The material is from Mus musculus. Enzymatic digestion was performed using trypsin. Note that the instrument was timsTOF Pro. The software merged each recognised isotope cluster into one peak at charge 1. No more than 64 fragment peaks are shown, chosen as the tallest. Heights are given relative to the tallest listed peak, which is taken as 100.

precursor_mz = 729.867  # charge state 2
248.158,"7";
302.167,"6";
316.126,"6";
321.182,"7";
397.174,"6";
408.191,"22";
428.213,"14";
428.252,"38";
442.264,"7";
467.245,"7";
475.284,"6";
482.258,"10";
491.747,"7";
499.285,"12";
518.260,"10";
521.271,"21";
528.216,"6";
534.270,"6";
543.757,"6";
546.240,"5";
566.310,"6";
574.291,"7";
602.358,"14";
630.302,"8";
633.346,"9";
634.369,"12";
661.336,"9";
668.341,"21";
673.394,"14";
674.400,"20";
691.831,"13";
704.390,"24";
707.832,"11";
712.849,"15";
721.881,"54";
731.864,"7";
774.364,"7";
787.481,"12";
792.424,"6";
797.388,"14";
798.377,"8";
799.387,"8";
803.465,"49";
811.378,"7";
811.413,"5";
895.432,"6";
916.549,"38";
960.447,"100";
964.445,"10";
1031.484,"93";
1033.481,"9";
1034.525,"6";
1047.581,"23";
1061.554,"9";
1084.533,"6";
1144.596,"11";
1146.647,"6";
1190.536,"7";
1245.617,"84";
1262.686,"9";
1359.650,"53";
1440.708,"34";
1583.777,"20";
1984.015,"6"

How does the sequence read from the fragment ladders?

The 2+ precursor at m/z 729.867 corresponds to a neutral mass of 1457.719 Da.

y ions in order from the C-terminus, measured from water plus a proton (19.018):
y2 248.158: +229.140 = a gap (could be K + T, in either order)
y3 408.191: +160.033 = C(+57.02)
y4 521.271: +113.080 = L/I
y5 668.341: +147.070 = F
y6 797.388: +129.047 = E
y7 960.447: +163.059 = Y
y8 1031.484: +71.037 = A
y 1245.617: +214.133 = a gap (could be L/I + T, in either order)
y 1359.650: +114.033 = N
Gap from the last y ion to MH+: 99.08 = V

Series: b; read from: N-terminus; start: a proton (1.007):
b 428.252: +427.245 = an unassigned stretch
b 499.285: +71.033 = A

These singly charged ions give only part of the sequence: VN(214.133 Da)AYEFLC[+57.0215](229.140 Da). L = Leu or Ile.

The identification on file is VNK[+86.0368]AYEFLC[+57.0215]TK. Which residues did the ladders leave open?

214.133: K[+86.0368], 214.132 by calculation
229.140: TK, 229.143 by calculation
Whole peptide: calculated 1457.722 Da, measured 1457.719.

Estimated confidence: high
Fragment assignments: 248.16 y2, 408.19 y3, 521.27 y4, 668.34 y5, 797.39 y6, 960.45 y7, 1031.48 y8, 1245.62 y9, 1359.65 y10, 428.25 b3, 499.29 b4, 482.26 b4-NH3, 774.36 b6-NH3, 1034.53 b8-NH3